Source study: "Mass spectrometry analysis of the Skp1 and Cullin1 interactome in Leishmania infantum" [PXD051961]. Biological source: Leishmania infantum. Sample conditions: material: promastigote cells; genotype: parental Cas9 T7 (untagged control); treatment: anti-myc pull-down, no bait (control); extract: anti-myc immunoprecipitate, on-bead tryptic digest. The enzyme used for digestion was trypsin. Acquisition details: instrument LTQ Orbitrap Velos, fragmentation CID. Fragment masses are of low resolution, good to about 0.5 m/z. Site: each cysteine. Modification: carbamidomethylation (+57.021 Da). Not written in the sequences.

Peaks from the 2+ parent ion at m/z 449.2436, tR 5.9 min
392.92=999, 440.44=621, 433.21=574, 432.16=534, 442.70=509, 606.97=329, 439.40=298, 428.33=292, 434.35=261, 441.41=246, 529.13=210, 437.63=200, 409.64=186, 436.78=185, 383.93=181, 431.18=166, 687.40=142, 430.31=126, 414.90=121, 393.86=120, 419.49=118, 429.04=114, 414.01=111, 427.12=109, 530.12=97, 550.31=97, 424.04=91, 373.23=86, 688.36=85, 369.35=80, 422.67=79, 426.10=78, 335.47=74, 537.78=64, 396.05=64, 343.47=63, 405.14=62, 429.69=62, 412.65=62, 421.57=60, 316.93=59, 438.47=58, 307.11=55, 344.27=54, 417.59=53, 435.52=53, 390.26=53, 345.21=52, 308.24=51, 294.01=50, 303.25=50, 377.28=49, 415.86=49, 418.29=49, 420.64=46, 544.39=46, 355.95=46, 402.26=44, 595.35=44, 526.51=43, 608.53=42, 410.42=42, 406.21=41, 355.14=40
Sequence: IPGTPEQR, probability 0.90
PTMs: none
Formula: C38H64N12O13
Bond coverage: 5 of 7
Source protein: Hypothetical_protein_-_conserved (LINF_130006300, A0A6L0WQQ4)
Taxon: Leishmania infantum
Annotated peaks:
303.25	y2
392.92	y7^2
432.16	y3
440.44	parent-H2O^2
529.13	y4
530.12	y4 isotope
595.35	b6
687.40	y6